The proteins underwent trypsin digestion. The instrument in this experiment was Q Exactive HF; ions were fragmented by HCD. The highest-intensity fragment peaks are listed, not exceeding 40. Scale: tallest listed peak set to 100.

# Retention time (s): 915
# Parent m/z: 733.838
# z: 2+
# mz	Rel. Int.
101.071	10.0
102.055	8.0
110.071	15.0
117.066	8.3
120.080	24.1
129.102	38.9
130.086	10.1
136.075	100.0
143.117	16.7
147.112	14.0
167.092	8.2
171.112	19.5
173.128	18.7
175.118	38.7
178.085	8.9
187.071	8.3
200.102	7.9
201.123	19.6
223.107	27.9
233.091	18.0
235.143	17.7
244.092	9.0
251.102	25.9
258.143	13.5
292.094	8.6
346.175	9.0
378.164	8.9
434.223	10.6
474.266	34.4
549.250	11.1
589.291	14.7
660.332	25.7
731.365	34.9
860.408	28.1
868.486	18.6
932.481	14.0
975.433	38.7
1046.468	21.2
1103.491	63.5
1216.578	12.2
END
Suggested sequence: YSLGADEAADAVER [high]
Elemental formula: C61H95N17O25; Theoretical neutral mass: 1465.6685 Da; Backbone bonds with an ion: 10 of 13; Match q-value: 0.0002; Precursor neutral mass: 1465.661 Da
Identified fragments:
136.075 → Imm-Y
1103.491 → y11
175.118 → y1
975.433 → y9
731.365 → y7
474.266 → y4
860.408 → y8
223.107 → a2
251.102 → b2
660.332 → y6
1046.468 → y10
201.123 → int(SL)
171.112 → int(LG)
173.128 → int(SL-CO)
233.091 → b2-H2O
143.117 → int(LG-CO)
589.291 → y5
258.143 → int(SLG)
1216.578 → y12
346.175 → b3-H2O
244.092 → int(GAD)
187.071 → int(AD)
102.055 → Imm-E